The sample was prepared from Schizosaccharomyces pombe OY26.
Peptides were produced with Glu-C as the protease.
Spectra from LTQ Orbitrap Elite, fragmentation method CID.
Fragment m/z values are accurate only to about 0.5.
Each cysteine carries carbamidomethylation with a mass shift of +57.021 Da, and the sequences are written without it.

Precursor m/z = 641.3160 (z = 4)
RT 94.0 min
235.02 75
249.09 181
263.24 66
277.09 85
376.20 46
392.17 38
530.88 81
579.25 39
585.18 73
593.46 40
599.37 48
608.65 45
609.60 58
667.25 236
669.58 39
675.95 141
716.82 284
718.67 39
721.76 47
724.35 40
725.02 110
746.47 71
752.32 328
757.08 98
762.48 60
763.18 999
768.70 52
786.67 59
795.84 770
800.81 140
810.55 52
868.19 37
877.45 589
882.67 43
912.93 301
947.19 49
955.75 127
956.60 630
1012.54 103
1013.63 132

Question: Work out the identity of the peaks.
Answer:
| m/z | ion |
|---|---|
| 599.37 | y5 |
| 667.25 | y11 2+ |
| 716.82 | y12 2+ +V |
| 752.32 | y13 2+ +A |
| 795.84 | y14 2+ +S |
| 585.18 | y15 3+ +Y |
| 912.93 | y16 2+ +A |
| 1012.54 | y18 2+ +LS |
| 763.18 | y20 3+ +DF |
| 800.81 | y21 3+ +L |
| 277.09 | b2 +YL |
| 392.17 | b3 +D |
| 810.55 | b7 |
| 249.09 | a2 |
| 530.88 | y14 3+ or b9 2+ |

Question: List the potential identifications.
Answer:
1) YLDFLSAYSAVNQGHCHPKIIE, 99%